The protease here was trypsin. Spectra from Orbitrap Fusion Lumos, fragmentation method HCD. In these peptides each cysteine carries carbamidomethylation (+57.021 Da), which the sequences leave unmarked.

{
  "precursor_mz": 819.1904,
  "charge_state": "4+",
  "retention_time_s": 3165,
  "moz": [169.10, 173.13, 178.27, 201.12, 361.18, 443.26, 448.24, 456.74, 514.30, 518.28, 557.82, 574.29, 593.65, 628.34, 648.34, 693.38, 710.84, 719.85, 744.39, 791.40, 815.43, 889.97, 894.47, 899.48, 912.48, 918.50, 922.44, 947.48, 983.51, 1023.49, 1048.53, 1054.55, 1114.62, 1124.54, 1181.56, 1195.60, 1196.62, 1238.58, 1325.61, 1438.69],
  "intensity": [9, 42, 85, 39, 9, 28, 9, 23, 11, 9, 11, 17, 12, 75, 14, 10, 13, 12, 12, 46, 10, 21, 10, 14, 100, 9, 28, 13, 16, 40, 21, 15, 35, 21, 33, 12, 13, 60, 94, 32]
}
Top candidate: APPASKPTPAPVPTPTGAASPLAAAAAPATEAPQAK 0.90
Modified residues: none | Chemical formula: C146H237N39O46 | Calculated mass: 3272.7405 Da | Intensity explained: 33% | Backbone bonds with an ion: 11 of 35 | Protein: Neural cell adhesion molecule 1 (NCAM1, A0A2I3NI70) | Position in protein: 1008-1043 | Order taken from the database: A1-P2, P3-A10, P11-V12, P13-A23, T30-E31, P33-K36
Peak labels: [(169.10, "b(2)"), (201.12, "y(2)-NH3"), (443.26, "y(4)"), (456.74, "y(9)²⁺"), (514.30, "y(5)"), (557.82, "b(12)²⁺"), (744.39, "y(7)"), (815.43, "y(8)"), (889.97, "b(20)-H2O²⁺"), (894.47, "y(9)-H2O"), (912.48, "y(9)"), (918.50, "b(10)"), (983.51, "y(10)"), (1054.55, "y(11)"), (1114.62, "b(12)"), (1196.62, "y(13)")]